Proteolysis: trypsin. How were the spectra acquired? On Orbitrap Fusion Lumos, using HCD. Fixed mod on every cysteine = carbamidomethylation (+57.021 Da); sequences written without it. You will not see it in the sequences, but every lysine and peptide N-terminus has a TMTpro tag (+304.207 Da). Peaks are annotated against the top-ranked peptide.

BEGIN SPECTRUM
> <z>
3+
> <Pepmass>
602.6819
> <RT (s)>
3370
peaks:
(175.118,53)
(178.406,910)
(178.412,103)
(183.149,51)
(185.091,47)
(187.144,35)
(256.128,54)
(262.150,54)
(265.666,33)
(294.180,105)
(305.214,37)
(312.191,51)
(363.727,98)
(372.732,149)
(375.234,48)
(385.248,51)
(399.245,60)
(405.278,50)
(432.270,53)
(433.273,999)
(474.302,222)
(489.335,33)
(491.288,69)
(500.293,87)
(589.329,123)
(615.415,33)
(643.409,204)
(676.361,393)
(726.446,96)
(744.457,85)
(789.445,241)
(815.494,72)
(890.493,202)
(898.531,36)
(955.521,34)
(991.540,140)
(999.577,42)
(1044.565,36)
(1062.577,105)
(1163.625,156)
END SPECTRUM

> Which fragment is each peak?
  175.12 y1
  262.15 y2
  375.23 y3
  474.30 y4
  589.33 y5
  676.36 y6
  789.45 y7
  890.49 y8
  991.54 y9
  1062.58 y10
  1163.63 y11
  433.27 b1
  643.41 b3
  744.46 b4
  815.49 b5
  1044.57 y10-H2O
  726.45 b4-H2O
  898.53 b6-H2O
  999.58 b7-H2O
  405.28 a1
  615.42 a3
  294.18 int PLT-H2O
  312.19 int PLT
  305.21 whole tag

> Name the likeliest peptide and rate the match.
{"QPLTATTLSDVLSR": "confident, 99%"}

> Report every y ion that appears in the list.
y1, y2, y3, y4, y5, y6, y7, y8, y9, y10 and y11.

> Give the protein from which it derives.
Protein furry homolog-like (FRYL, O94915), residues 1838 to 1851.

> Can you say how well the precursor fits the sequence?
The mass error is +1.1 ppm, as the calculated m/z is 602.6812.

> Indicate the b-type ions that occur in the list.
b1, b3, b4 and b5.